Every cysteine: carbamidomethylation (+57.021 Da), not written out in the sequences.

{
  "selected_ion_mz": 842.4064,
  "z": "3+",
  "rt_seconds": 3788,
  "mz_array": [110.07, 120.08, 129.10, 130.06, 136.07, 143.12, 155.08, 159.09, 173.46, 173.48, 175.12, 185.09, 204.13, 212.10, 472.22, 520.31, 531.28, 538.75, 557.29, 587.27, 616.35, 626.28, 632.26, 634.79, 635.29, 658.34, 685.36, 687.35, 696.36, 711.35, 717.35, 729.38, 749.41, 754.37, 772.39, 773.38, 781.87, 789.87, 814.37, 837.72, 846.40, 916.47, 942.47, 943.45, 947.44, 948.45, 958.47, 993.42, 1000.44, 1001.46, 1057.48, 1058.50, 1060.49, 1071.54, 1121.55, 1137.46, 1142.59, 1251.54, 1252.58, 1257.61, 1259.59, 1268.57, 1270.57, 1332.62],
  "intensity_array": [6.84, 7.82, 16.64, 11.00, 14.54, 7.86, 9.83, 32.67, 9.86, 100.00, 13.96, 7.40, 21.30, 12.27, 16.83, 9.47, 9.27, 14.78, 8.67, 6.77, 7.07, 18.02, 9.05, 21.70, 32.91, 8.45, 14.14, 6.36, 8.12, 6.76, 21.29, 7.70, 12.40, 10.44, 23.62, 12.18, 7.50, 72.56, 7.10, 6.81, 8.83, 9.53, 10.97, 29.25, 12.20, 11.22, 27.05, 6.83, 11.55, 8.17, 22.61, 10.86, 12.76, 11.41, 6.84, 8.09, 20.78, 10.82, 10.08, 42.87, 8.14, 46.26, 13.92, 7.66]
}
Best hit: RIDTAQSWLADPNGGPEGEENIR
Estimated confidence: 0.99
PTMs: none; Precursor error: +1.2 ppm; Share of listed intensity explained: 46%; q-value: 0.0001; Neutral mass: 2524.197 Da; Order taken from the database: R1-A5, P12-N13, G18-E19, E20-I22
Fragment annotation:
ion	m/z
y1	175.12
y4	531.28
y6	717.35
y7	846.40
y8	943.45
y8++	472.22
y10	1057.48
y12	1268.57
y12++	634.79
b5	557.29
b6	685.36
b7	772.39
b8	958.47
b9	1071.54
b10	1142.59
b11	1257.61
y12-NH3	1251.54
y12-NH3++	626.28
b7-H2O	754.37
internal GP	155.08
internal PN	212.10
W immonium	159.09
y12++ 13C	635.29

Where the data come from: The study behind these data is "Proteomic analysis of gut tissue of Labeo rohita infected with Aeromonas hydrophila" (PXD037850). Species: Labeo rohita. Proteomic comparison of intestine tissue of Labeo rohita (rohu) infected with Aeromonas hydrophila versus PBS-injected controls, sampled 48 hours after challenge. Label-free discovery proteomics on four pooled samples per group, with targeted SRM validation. Enzyme used for proteolysis: trypsin. For these measurements the instrument was Orbitrap Fusion and fragmentation was done by HCD.